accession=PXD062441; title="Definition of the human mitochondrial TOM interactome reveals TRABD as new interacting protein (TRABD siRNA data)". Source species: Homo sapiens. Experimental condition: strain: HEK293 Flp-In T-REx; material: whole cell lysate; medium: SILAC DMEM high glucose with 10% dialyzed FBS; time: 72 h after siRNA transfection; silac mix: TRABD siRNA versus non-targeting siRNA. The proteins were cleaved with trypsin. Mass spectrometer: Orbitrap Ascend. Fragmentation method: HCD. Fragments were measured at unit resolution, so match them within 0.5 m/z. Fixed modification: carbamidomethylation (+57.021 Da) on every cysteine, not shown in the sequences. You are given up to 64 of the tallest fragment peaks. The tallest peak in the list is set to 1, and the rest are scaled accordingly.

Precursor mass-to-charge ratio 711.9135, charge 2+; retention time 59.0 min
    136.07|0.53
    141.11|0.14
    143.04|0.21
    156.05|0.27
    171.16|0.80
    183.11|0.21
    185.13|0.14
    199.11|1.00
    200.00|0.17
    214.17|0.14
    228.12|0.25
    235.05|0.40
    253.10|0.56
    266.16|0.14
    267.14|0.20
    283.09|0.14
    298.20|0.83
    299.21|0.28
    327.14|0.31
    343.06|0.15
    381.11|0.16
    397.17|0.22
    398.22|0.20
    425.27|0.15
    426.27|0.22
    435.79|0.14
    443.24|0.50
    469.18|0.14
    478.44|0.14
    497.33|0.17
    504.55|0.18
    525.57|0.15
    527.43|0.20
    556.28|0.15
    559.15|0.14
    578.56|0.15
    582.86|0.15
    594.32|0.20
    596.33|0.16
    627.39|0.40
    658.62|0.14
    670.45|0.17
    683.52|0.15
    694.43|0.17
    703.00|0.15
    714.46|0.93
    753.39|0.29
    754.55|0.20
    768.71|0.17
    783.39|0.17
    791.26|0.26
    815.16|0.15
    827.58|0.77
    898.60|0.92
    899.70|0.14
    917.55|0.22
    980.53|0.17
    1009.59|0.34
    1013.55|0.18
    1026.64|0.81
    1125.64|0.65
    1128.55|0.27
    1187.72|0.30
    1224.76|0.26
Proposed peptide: VVVVQAISALCQK[Label:13C(6)15N(2)] [0.99]
Precursor mass error: -2.2 ppm
Residues whose order the peaks leave open: Q12-K13
Ion assignments:
171.16 a2
199.11 b2
266.16 y2-NH3
283.09 y2
298.20 b3
425.27 y3-H2O
426.27 y3-NH3
443.24 y3
497.33 a5
556.28 y4
596.33 b6
627.39 y5
703.00 precursor-H2O^2
714.46 y6
827.58 y7
898.60 y8
899.70 y8+i
980.53 b10
1009.59 y9-NH3
1026.64 y9
1125.64 y10
1224.76 y11